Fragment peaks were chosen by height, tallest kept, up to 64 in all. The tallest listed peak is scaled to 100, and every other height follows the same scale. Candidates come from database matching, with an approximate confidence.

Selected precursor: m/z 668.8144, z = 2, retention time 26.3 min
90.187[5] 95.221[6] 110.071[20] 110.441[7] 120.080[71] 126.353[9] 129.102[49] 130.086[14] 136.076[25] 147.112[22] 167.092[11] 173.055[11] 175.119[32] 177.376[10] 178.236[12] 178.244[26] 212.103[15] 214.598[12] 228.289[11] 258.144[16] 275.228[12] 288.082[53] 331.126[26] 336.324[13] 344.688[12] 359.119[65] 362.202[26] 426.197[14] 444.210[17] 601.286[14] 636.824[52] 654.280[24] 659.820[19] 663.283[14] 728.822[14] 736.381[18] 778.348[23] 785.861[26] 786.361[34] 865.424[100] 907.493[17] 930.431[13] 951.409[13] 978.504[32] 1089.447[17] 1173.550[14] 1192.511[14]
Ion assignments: 865.424 is y8, 359.119 is b4, 288.082 is b3, 129.102 is y1-18, 978.504 is y9, 362.202 is y3, 331.126 is a4, 147.112 is y1, 736.381 is y7, 258.144 is y2-17, 130.086 is y1-17, 173.055 is b2
Peptide: N(+0.98)GDAIESSTVSQK [0.98]
Modifications: deamidation on N1 | Chemical formula: C53H89N15O25 | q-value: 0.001 | Order not shown by the fragments: N1-G2, S7-V10, S11-Q12

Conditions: The origin of the sample is Prevotella intermedia ATCC 25611 = DSM 20706. Experimental condition: strain: ATCC 25611; medium: brain-heart infusion and tryptic soy broth with hemin, vitamin K and cysteine; time: 24 h growth. The peptides result from digestion with trypsin. Peptides were fragmented with HCD and the spectra were recorded on Orbitrap Fusion Lumos.